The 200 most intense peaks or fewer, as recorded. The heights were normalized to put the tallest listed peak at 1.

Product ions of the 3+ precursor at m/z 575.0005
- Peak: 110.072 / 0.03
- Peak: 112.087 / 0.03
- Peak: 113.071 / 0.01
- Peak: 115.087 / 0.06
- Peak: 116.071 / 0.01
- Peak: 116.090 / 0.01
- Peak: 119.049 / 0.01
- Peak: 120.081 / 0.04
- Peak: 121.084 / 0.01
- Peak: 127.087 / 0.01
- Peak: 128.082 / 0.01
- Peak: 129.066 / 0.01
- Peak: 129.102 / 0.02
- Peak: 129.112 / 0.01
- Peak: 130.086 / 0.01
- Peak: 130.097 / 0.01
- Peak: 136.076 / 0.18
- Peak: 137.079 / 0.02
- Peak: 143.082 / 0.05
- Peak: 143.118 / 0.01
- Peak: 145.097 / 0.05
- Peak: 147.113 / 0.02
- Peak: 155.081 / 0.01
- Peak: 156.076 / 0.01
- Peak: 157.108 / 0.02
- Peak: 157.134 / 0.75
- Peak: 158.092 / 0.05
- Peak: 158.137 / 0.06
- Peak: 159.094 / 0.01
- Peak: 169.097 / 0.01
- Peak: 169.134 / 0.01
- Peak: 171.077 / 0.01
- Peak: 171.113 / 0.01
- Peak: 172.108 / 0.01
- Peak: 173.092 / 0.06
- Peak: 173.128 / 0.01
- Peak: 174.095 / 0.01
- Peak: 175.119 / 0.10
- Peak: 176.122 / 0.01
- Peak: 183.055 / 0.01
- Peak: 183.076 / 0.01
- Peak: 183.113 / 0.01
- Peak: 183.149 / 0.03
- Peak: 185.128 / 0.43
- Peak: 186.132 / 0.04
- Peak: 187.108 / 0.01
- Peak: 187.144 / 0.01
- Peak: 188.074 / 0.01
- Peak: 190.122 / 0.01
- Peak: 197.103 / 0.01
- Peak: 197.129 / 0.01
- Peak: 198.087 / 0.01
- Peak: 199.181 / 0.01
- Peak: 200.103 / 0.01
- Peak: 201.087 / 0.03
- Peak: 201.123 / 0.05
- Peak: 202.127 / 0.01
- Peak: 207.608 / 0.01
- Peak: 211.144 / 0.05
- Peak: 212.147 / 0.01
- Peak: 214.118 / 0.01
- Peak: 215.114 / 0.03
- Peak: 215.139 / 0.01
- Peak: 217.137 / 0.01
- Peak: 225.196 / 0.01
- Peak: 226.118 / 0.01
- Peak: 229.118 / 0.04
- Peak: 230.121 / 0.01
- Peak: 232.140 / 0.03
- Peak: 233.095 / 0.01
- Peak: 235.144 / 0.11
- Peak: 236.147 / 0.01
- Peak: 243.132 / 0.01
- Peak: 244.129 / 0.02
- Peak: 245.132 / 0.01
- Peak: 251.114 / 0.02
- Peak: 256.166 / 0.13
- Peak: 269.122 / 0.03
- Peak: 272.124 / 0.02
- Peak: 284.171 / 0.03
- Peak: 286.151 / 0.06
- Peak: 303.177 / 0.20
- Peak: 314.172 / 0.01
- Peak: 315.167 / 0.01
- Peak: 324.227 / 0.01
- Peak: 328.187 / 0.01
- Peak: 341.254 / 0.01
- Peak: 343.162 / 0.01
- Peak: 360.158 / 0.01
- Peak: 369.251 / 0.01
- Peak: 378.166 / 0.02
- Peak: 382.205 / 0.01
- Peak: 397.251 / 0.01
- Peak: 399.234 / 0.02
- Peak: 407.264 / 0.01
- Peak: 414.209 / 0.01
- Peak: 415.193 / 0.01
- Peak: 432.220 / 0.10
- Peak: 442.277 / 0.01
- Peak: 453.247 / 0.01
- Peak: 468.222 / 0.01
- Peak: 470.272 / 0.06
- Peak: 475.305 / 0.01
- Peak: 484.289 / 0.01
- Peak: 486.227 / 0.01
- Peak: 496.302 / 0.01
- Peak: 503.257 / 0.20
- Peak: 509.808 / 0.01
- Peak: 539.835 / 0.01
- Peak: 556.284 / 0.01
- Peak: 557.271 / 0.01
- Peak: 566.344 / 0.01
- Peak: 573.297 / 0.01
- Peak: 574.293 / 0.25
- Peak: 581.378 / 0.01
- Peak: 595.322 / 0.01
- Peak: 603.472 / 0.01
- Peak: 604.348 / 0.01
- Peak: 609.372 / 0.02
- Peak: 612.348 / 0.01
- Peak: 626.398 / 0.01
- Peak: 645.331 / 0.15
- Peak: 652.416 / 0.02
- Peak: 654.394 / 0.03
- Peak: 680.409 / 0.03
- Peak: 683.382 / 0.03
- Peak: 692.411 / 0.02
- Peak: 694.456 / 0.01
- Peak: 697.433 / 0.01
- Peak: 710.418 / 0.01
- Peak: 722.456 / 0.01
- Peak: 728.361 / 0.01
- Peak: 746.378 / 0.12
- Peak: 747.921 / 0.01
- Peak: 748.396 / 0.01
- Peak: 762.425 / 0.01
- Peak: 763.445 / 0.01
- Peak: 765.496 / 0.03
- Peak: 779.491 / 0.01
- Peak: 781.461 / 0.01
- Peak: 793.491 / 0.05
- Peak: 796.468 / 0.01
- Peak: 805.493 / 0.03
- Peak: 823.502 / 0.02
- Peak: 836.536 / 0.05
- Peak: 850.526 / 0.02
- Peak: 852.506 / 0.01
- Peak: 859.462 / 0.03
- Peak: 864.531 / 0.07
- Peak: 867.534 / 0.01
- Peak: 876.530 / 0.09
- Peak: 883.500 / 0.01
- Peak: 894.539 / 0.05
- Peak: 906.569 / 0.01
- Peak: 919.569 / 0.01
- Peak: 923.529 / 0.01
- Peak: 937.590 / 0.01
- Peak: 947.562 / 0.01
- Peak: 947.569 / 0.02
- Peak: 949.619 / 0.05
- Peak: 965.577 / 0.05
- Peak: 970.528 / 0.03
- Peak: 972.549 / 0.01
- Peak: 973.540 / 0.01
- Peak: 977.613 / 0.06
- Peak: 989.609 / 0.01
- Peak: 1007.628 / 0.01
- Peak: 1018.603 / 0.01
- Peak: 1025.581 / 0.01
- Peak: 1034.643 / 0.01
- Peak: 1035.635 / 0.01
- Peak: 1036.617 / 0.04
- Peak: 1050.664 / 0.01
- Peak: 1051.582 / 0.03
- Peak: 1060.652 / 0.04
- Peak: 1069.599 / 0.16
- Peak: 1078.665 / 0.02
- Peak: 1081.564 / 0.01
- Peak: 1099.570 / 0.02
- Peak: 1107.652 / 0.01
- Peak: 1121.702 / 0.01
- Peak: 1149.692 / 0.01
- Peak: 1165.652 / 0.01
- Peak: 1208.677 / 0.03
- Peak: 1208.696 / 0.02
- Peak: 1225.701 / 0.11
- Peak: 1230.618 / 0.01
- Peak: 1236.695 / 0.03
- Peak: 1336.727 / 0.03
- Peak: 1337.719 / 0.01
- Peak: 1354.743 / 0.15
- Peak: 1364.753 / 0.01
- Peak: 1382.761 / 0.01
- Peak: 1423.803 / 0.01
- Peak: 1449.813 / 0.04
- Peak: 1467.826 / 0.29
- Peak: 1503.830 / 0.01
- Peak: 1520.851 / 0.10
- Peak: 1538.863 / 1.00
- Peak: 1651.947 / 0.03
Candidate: ALALERPLLTAAAEAGR
Confidence in the match: 99%
Modified residues: none | Formula: C75H131N23O23 | Theoretical neutral mass: 1721.9788 Da | Error: +0.5 ppm | Intensity explained: 73% | Bonds covered: 16 of 16 | Precursor neutral mass: 1721.980 Da
Ion assignments: [(175.119, "y(1)"), (232.140, "y(2)"), (303.177, "y(3)"), (432.220, "y(4)"), (503.257, "y(5)"), (645.331, "y(7)"), (746.378, "y(8)"), (859.462, "y(9)"), (972.549, "y(10)"), (1069.599, "y(11)"), (1225.701, "y(12)"), (1354.743, "y(13)"), (1467.826, "y(14)"), (1538.863, "y(15)"), (1651.947, "y(16)"), (185.128, "b(2)"), (256.166, "b(3)"), (369.251, "b(4)"), (654.394, "b(6)"), (864.531, "b(8)"), (977.613, "b(9)"), (1078.665, "b(10)"), (539.835, "b(10)(2+)"), (1149.692, "b(11)"), (157.108, "y(1)-18"), (158.092, "y(1)-17"), (215.114, "y(2)-17"), (286.151, "y(3)-17"), (414.209, "y(4)-18"), (415.193, "y(4)-17"), (207.608, "y(4)-18(2+)"), (486.227, "y(5)-17"), (556.284, "y(6)-18"), (557.271, "y(6)-17"), (728.361, "y(8)-18"), (1051.582, "y(11)-18"), (1208.677, "y(12)-17"), (604.348, "y(12)-18(2+)"), (1336.727, "y(13)-18"), (1449.813, "y(14)-18"), (1520.851, "y(15)-18"), (1060.652, "b(10)-18"), (566.344, "b(11)-18(2+)"), (157.134, "a(2)"), (341.254, "a(4)"), (626.398, "a(6)"), (836.536, "a(8)"), (949.619, "a(9)"), (1050.664, "a(10)"), (1121.702, "a(11)"), (115.087, "int(AA-28)"), (129.066, "int(AG)"), (143.082, "int(AA)"), (145.097, "int(TA-28)"), (155.081, "int(TA-18)"), (173.092, "int(TA)"), (183.076, "int(AE-18)"), (183.149, "int(PL-28)"), (187.144, "int(LT-28)"), (197.129, "int(LT-18)"), (201.087, "int(AE)"), (211.144, "int(PL)"), (214.118, "int(AAA)"), (215.139, "int(LT)"), (226.118, "int(TAA-18)"), (243.132, "int(LE)"), (244.129, "int(TAA)"), (272.124, "int(AAE)"), (314.172, "int(ALE)"), (315.167, "int(TAAA)"), (324.227, "int(PLL)"), (343.162, "int(AAAE)"), (399.234, "int(LER)"), (470.272, "int(ALER)"), (112.087, "imm(R-17)"), (129.112, "imm(R)"), (116.090, "int(AA-28)+i"), (158.137, "a(2)+i"), (159.094, "y(1)-17+i"), (174.095, "int(TA)+i"), (176.122, "y(1)+i"), (186.132, "b(2)+i"), (212.147, "int(PL)+i"), (245.132, "int(TAA)+i"), (1337.719, "y(13)-18+i")]

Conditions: Organisms in this study: Spodoptera frugiperda and Trichoplusia ni. Sample conditions: strain: Sf21; material: cells; extract: tryptic peptides, high pH reversed-phase prefractionated; method: MaxQuant Andromeda peak list, HCD FTMS. Cleaved with trypsin. Fragment peaks have been charge-reduced to 1+ wherever their charge could be determined.